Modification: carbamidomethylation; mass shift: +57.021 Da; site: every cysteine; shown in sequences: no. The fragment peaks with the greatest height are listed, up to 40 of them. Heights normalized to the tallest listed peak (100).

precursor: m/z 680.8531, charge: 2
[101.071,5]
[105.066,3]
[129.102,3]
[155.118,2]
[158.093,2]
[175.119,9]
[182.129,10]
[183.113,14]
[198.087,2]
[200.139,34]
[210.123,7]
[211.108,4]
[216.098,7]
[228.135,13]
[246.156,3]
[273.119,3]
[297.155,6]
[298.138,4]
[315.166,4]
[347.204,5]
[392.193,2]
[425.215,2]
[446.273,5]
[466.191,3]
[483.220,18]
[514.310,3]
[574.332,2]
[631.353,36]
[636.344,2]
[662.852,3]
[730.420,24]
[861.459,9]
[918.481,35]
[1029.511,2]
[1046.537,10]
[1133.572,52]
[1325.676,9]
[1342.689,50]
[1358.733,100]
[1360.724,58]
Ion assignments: a1 = 101.071, y1-17 = 158.093, y1 = 175.119, internal SQ-18 = 198.087, a2 = 200.139, b2-18 = 210.123, b2-17 = 211.108, internal SQ = 216.098, b2 = 228.135, y2 = 246.156, internal SQG = 273.119, b3-18 = 297.155, b3-17 = 298.138, b3 = 315.166, y3 = 347.204, b4-18 = 425.215, y4 = 446.273, b5-17 = 483.220, y5 = 574.332, y6 = 631.353, y7 = 730.420, y8 = 861.459, y9 = 918.481, y10-17 = 1029.511, y10 = 1046.537, y11 = 1133.572
Likeliest peptide: QVSQGMVGQVTAR
Conf.: 0.99
PTMs: none | Formula: C55H97N19O19S | Calculated mass: 1359.6929 Da | Explained intensity: 54% | Bond coverage: 11 of 12

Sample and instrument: This sample is of Nematostella vectensis origin. The proteins were cleaved with trypsin. Mass spectrometer used: Q Exactive. Fragments with a clear isotope pattern were recalculated as singly charged ions.